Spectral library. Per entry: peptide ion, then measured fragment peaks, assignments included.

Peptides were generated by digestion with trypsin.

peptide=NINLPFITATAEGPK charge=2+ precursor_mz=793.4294
282.1023 75
301.1870 77 "y3"
314.1738 73
325.1898 96
329.1378 103
342.1722 954 "b3"
344.1705 266
344.1793 154
359.2114 58
370.2088 86
389.1347 73
403.1229 135
427.2630 618 "a4"
430.2184 182
431.2345 79
433.2019 64
439.2140 116
455.2527 724 "b4"
498.2574 77
540.1946 66
541.3226 84
552.2892 148
565.2775 92
566.9262 133
568.2625 79
577.2570 69
586.3376 79
593.2746 71
595.0211 114
597.4014 60
621.7310 135
623.3407 101
623.3566 66
627.3125 73
640.8516 99
654.3568 79
655.2897 86
673.3479 86 "y7"
677.3970 135
678.9987 92
689.3179 193
699.3762 84 "b6"
699.5062 81
706.7694 105
707.7601 99
725.3605 92
730.3769 60
741.4064 66
741.8899 84
742.8314 88
752.8970 116
758.1340 62
766.3572 71
767.3668 116
774.3995 358 "y8"
775.9224 62
778.4102 92
781.6775 62
784.3655 94
784.4187 141 "precursor-H2O(2+)"
785.4158 146
786.3066 66
790.0493 161
795.3513 75
796.4066 146
801.3982 71
803.7194 81
811.4177 69
812.4713 79 "b7"
857.9000 66
866.4314 84
874.9488 92
913.4332 114
931.9006 69
932.5250 62
936.3578 116
948.4794 171
950.0079 66
955.7721 135
968.4573 88
968.8076 75
983.0045 73
1036.5234 81
1036.5541 64
1038.5096 60
1045.4684 81
1048.5099 64
1073.5724 64
1118.5549 96
1131.5908 673
1131.5983 999 "y11"
1132.5571 69
1197.5419 86
1233.5406 84
1239.5718 62
1254.6073 60
1280.0853 62
1358.7046 71 "y13"
1359.7733 114
1585.8577 849 "precursor"
ID confidence: near certain

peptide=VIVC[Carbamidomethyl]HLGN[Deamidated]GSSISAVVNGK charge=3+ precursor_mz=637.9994
259.1573 40
294.2156 35 "b3-H2O"
297.1512 39
312.2297 61 "b3"
318.1620 45
319.1779 31
397.1600 109
409.2086 32
417.2414 147 "y4"
435.1959 27
441.1928 31
452.9028 35
462.2442 29
463.7518 40
472.2593 86 "b4"
473.2487 46
473.9332 56
481.2629 64 "y10(2+)"
494.5737 37
496.7830 36
502.2423 31
504.7247 35
505.2272 36
510.2499 33 "int(IVC[Carbamidomethyl]H)"
513.7426 28
514.5441 32
516.3116 226 "y5"
519.7457 51 "b10(2+)"
535.2324 33
545.2548 75
547.2654 32
547.7291 31
548.2560 33
571.2781 30
572.9653 35
580.3078 29
580.7928 28
587.3488 301 "y6"
588.3275 41
602.2980 40
602.3397 30
605.8149 33
606.7712 31
610.3202 35
610.8016 94 "b12-H2O(2+)"
611.3120 62 "b12-NH3(2+)"
618.2499 30
620.3181 142
626.9870 31
632.3286 61 "precursor-NH3(3+)"
632.6518 43
632.6956 29
632.8631 33
652.3390 28 "y14(2+)"
656.3702 61 "y7-H2O"
663.3311 37 "b13(2+)"
663.8289 69
665.8209 39
667.8266 44
674.3784 841 "y7"
675.3522 40
676.3082 29
689.4148 61
689.7928 30
699.3469 28
699.8458 39
709.3972 41
710.3997 91
712.8677 29
714.3975 49
718.7414 36
723.4005 45
734.3569 71
787.4529 201 "y8"
788.3603 87
788.3658 157
799.9034 35
824.9200 28
832.3965 97
835.4410 51
841.4243 65 "y17-H2O(2+)"
849.2629 29
858.4061 29
873.3600 37
888.3911 29
895.3546 35
896.3682 35
920.4628 37
1019.5616 41
1038.5000 32 "b10"
1107.5100 213 "b11-H2O"
1125.5371 163 "b11"
1191.6045 36
1307.6312 130 "b13-H2O"
1439.7062 131
1599.7701 154
1699.8372 999 "y17"
1812.9219 343 "y18"
1911.8209 184
1911.9941 577 "precursor"
ID confidence: very likely

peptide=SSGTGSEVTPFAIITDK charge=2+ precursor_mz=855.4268
245.1187 22
254.0535 16
255.1436 18
286.1019 20
312.2244 27
328.1177 17
333.1270 50
333.1358 32 "b4"
357.2062 42
363.1868 106 "y3"
371.2160 23
372.1481 25 "b5-H2O"
375.1407 14
379.1281 15
389.1785 21
390.1547 23 "b5"
399.2512 23
401.2537 15
404.1739 15
414.1610 14
431.1790 14
452.2621 24
452.2823 33
460.1824 16
470.2900 34
472.2768 15
476.3711 16
477.1854 14 "b6"
478.2100 14
478.2787 32
480.7508 18
509.1612 14
543.2531 16
569.2685 25
570.2100 57
575.2631 15
582.2263 16
588.2285 57 "b7-H2O"
589.3528 54 "y5"
600.8351 17
606.2100 29
606.2288 55 "b7"
609.8049 16
632.2841 35
650.3163 15
665.8700 17
669.2763 19
673.3229 17
674.7839 16
676.8608 21
677.2986 21
680.8876 16
681.4047 18
687.2855 27 "b8-H2O"
688.3005 25
689.3641 20 "y13(2+)"
701.2975 23
705.3026 186 "b8"
724.3981 14
730.8867 22 "y14-H2O(2+)"
748.8488 15
759.3915 17 "y15-H2O(2+)"
760.2611 26
765.4009 17
766.8970 16
770.3269 51
785.3469 22
788.3359 35 "b9-H2O"
791.2973 23
806.3515 105 "b9"
806.6070 15
807.8410 21
808.8911 14
812.9130 16
818.3862 17
828.1784 19
847.3892 20
851.1116 15
857.3774 25
897.9083 17
904.5067 179 "y8"
904.5361 48
925.4711 16
950.5198 105
1005.5669 66 "y9"
1006.5566 82
1028.5876 22
1085.5826 17
1104.6359 20 "y10"
1128.5826 25
1170.6134 16
1234.5850 28 "b13"
1378.7267 18
1535.7948 66 "y15"
1563.8655 72
1647.8081 53
1673.8406 65
1691.8333 144
1709.8496 999 "precursor"
1710.7791 74
ID confidence: near certain

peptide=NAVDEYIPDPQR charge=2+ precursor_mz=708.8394
226.1124 51
226.1196 25
235.1197 13
245.0716 18
257.1605 21 "a3"
261.1899 13
285.1539 74 "b3"
320.1613 17
326.1309 15
338.1747 20
343.1596 21
344.1499 38
344.1588 18
357.1803 20
359.1122 15
379.1620 19
379.1867 15
400.1769 89 "b4"
400.2240 321 "y3"
408.1341 33 "int(DEY)"
415.1732 35
430.1502 20
448.2125 14
457.2480 22
476.2085 13
480.2122 19
485.2412 18
501.2268 16 "a5"
504.1660 20
507.2066 13 "int(VDEY)"
512.1910 34 "b5-NH3"
512.2052 37
515.2527 25 "y4"
515.2659 23
522.1807 15
529.2207 107 "b5"
545.1908 31
559.1623 13
580.1933 21
594.7272 15
595.2878 13 "y5-NH3"
599.7865 19
603.1375 21
603.2776 13
609.7971 13
610.2941 51
612.3038 999 "y5"
613.7256 15
616.2650 14
616.7963 20
616.8121 15
620.2853 27
634.7307 17
635.3379 20
649.2738 13
663.8427 13
664.2814 47
675.2556 63 "b6-NH3"
679.3787 15
685.7812 23
687.2224 18
690.3425 16
691.3257 15
692.2827 203 "b6"
695.8259 22
699.8290 19 "precursor-H2O(2+)"
701.2975 22
701.4318 13
704.3442 18
704.6724 18
717.3821 15
725.3891 258 "y6"
726.3641 13
728.3605 18
743.3586 37
758.8063 14
777.3697 30 "a7"
788.3447 68 "b7-NH3"
800.4332 13
805.3695 160 "b7"
806.3978 32
835.4153 14
848.3392 14
854.4352 13
855.3807 17
862.3256 17
888.4579 175 "y7"
934.4516 55
967.4315 13
978.4822 19
1004.5010 13
1017.4944 15 "y8"
1018.4964 15 "y8 iso1"
1081.5388 14
1114.4924 13 "b10"
1132.5187 144 "y9"
1231.5984 15 "y10"
1232.5833 13
1415.6575 262
1417.6857 455
ID confidence: near certain